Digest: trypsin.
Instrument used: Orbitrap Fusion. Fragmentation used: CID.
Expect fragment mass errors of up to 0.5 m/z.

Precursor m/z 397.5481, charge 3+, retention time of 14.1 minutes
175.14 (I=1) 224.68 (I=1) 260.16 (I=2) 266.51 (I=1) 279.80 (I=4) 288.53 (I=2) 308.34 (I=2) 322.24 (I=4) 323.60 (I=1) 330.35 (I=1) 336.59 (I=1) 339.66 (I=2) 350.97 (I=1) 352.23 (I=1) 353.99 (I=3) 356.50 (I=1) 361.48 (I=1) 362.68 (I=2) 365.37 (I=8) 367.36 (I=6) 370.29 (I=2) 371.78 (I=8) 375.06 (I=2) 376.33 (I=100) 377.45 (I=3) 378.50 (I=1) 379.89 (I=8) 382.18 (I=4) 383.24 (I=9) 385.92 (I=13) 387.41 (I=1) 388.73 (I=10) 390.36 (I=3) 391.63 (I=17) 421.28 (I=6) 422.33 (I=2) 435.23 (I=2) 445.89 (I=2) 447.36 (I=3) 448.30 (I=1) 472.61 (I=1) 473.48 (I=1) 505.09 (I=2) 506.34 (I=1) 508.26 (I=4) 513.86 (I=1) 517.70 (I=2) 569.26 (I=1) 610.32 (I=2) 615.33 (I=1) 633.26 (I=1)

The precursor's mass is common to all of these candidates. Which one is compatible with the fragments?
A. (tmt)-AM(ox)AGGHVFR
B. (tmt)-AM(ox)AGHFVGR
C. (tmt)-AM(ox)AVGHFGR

(tmt)-AM(ox)AGGHVFR, choice A. b and y ions that find a matching peak: 14 for A, 8 for B and 6 for C.

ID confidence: 0.99
Peaks accounted for: {"y2": 322.24, "b6^2": 385.92, "prec-18^3": 391.63, "y3": 421.28, "y3 isotope": 422.33}